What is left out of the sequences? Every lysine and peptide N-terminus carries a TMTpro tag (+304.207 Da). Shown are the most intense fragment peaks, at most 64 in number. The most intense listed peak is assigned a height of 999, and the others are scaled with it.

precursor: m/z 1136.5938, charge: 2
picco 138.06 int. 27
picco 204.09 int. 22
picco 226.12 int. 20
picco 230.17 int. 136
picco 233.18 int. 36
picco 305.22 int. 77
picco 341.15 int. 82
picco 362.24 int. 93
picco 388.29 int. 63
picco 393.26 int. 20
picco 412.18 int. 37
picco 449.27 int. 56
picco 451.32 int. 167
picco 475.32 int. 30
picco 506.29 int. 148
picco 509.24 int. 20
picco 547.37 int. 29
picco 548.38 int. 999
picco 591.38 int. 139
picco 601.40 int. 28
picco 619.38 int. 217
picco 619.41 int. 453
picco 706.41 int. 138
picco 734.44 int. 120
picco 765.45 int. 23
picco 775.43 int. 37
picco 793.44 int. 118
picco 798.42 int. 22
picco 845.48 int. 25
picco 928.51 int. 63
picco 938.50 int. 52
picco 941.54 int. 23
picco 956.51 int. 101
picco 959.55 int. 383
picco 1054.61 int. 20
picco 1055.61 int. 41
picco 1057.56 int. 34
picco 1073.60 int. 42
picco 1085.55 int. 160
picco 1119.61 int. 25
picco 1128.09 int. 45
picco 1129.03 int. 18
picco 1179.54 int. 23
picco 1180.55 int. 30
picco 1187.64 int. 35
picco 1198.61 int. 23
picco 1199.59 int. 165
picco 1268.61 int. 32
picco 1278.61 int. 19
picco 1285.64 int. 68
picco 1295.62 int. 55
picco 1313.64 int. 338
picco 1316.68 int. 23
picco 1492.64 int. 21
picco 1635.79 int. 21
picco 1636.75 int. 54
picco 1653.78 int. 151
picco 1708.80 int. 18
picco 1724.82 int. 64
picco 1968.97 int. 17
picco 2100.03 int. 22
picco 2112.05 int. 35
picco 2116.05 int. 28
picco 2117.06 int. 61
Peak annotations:
y1 +K 451.32
y2 +P 548.38
y3 +A 619.41
y4 +D 734.44
y6 +PQ 959.55
y7 +N 1073.60
y8 +N 1187.64
y9 +E 1316.68
b1 +G 362.24
b2 +S 449.27
b3 +G 506.29
b4 +I 619.38
b5 +S 706.41
b6 +S 793.44
b7 +Y 956.51
b8 +E 1085.55
b9 +N 1199.59
b10 +N 1313.64
b13 +PQD 1653.78
b14 +A 1724.82
y3-H2O 601.40
y5-NH3 845.48
y6-H2O 941.54
y12-H2O 1635.79
b6-H2O 775.43
b7-H2O 938.50
b10-H2O 1295.62
b13-NH3 1636.75
a4 591.38
a6 765.45
a7 928.51
a8 1057.56
a10 1285.64
precursor-NH3 2+ 1128.09
int(PQ) 226.12
int(PQD) 341.15
int(PQDA) 412.18
int(PQDAP) 509.24
whole tag 305.22
ID: GSGISSYENNPQDAPK
Estimated confidence: secure
Precursor error: +4.5 ppm
Matched intensity: 86%
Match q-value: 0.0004
Taxon: Mus musculus
Measured neutral mass: 2271.173 Da
Order not shown by the fragments: P11-Q12

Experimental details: Sample species: Mus musculus. The proteins had been digested by trypsin. Acquired on Orbitrap Exploris 480 with HCD.